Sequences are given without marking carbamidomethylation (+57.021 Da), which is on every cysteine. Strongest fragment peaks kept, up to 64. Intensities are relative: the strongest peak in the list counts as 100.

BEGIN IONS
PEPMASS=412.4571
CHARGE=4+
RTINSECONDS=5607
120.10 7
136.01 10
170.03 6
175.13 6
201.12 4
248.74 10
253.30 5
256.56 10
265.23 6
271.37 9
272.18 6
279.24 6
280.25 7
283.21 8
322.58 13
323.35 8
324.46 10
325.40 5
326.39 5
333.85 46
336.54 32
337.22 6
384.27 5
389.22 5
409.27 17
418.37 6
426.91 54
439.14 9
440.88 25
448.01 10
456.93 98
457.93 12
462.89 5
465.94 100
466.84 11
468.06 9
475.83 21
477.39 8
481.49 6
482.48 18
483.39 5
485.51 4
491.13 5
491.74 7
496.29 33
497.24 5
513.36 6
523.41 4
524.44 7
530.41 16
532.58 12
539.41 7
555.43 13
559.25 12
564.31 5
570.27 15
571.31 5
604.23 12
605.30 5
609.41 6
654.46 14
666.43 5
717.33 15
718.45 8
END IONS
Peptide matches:
1. GFHDIFYTGLSPHR (99%)
Modifications: none
Molecular formula: C77H107N21O20
Theoretical neutral mass: 1645.8001 Da
Precursor error: -0.5 ppm
Share of listed intensity explained: 51%
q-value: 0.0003
From protein: Acetyl-CoA hydrolase/transferase family protein (Bd1620, Q6MMK7)
Organism: Bdellovibrio bacteriovorus
Measured neutral mass: 1645.799 Da
Peak assignments: 175.13 is y1, 409.27 is y3, 496.29 is y4, 248.74 is y4^2, 609.41 is y5, 666.43 is y6, 333.85 is y6^2, 384.27 is y7^2, 256.56 is y7^3, 465.94 is y8^2, 539.41 is y9^2, 570.27 is b5, 717.33 is b6, 440.88 is b7^2, 456.93 is y8-18^2, 439.14 is b4-18, 120.10 is imm(F), 136.01 is imm(Y), 497.24 is y4 13C, 571.31 is b5 13C, 718.45 is b6 13C

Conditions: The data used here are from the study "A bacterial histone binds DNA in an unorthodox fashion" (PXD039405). The sample: organism: Bdellovibrio bacteriovorus; material: cells; extract: sucrose gradient top fraction (soluble cytosolic proteins); method: LTQ Orbitrap Velos, CID, 120 min stepped gradient. Proteolysis: trypsin. Peptides were fragmented with CID. MS2 resolution: low (0.5 m/z tolerance).